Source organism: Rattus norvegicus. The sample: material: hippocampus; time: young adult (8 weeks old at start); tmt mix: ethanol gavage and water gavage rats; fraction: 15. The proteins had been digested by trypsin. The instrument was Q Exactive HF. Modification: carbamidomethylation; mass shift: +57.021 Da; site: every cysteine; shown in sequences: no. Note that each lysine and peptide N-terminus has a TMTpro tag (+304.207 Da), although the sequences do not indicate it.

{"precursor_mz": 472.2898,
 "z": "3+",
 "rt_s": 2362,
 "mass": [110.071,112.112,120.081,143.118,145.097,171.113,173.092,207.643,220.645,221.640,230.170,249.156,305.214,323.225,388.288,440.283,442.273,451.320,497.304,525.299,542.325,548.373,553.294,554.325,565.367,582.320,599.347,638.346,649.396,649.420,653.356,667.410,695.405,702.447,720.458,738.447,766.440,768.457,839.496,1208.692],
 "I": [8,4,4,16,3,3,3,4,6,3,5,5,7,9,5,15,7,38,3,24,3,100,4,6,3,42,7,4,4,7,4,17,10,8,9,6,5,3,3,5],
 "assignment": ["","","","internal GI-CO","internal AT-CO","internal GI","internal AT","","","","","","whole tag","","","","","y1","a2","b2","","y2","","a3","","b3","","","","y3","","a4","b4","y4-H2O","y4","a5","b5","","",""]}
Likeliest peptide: GYGIATPK [very strong, 99%]
PTMs: only the fixed ones
Chemical formula: C53[13C]14H109N11[15N]4O17
Calculated monoisotopic mass: 1413.8477 Da
Mass error: -0.1 ppm
Share of listed intensity explained: 73%
Bond coverage: 6 of 7
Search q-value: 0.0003
Observed mass: 1413.848 Da
Residues the ladder does not order: G1-Y2